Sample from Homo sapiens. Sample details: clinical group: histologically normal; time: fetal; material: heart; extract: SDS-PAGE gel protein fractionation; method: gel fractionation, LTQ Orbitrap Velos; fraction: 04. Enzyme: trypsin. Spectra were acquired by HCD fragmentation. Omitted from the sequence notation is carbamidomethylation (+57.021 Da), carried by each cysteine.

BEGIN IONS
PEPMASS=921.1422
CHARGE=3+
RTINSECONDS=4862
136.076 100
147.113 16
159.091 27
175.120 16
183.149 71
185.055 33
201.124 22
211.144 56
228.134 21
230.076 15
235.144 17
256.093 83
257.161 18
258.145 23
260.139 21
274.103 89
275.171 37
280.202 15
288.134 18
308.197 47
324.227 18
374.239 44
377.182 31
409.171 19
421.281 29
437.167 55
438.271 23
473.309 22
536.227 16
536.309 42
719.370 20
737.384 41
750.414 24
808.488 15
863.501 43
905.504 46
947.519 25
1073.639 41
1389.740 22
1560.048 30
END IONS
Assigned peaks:
136.076  immonium Y
147.113  y1
159.091  immonium W
183.149  internal-PI-CO
185.055  b2-H2O
201.124  internal-VT
211.144  internal-PI
228.134  internal-IN
230.076  internal-DGG
256.093  b3-H2O
257.161  y2-H2O
258.145  y2-NH3
260.139  internal-TW-CO
274.103  b3
275.171  y2
288.134  internal-TW
308.197  internal-PPI
324.227  internal-PII
374.239  y3
377.182  internal-NYV
409.171  a4
421.281  internal-PPII
437.167  b4
438.271  internal-PIIN
473.309  y4
536.309  internal-PPIID
750.414  y6
863.501  y7
905.504  y17++
1073.639  y9
1389.740  y13
Proposed sequence: DSAYVTWEPPIIDGGSPIINYVVQK (99%)
Monoisotopic mass: 2760.4010 Da | Precursor error: +1.3 ppm | Matched intensity: 86% | Bonds covered: 11 of 24 | Species: Homo sapiens